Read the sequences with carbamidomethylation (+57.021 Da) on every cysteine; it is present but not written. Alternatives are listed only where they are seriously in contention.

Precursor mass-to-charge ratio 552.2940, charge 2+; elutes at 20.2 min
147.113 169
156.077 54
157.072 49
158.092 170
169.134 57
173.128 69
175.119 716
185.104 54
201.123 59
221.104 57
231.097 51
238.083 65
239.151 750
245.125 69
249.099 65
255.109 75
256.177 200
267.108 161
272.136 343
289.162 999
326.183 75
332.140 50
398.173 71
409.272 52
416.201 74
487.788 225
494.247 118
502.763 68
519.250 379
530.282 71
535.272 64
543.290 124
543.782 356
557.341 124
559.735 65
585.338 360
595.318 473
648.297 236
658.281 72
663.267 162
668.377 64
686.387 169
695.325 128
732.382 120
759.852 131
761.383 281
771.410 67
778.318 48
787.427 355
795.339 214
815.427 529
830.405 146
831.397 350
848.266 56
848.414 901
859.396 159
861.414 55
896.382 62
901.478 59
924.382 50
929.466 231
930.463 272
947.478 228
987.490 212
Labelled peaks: 175.119: y1+ +R | 289.162: y2+ +N | 519.250: y4+ +TE | 648.297: y5+ +E | 761.383: y6+ +L | 848.414: y7+ +S | 502.763: y8++ +R | 256.177: b2+ +VR | 585.338: b5+ +SLE | 686.387: b6+ +T | 815.427: b7+ +E | 929.466: b8+ +N | 158.092: y1-NH3+ | 272.136: y2-NH3+ | 830.405: y7-H2O+ | 831.397: y7-NH3+ | 416.201: y7-NH3++ | 987.490: y8-NH3+ | 494.247: y8-NH3++ | 239.151: b2-NH3+ | 326.183: b3-NH3+ | 668.377: b6-H2O+ | 557.341: a5+ | 787.427: a7+ | 901.478: a8+ | 543.290: prec-H2O++ | 543.782: prec-NH3++ | 173.128: int SL-CO | 201.123: int SL | 231.097: int ET | 930.463: b8+ iso1
Peptide call: VRSLETENR
Certainty: very strong, 99%
Observed mass: 1102.573 Da
Stretches of unproven order: none

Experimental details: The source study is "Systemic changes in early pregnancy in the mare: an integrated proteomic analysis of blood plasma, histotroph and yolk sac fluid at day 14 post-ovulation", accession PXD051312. Sample source (organism): Equus caballus. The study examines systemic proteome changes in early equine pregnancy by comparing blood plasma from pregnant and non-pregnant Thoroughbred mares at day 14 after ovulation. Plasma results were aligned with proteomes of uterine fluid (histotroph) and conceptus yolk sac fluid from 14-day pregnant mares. Proteolytic enzyme: trypsin. Fragmented using HCD.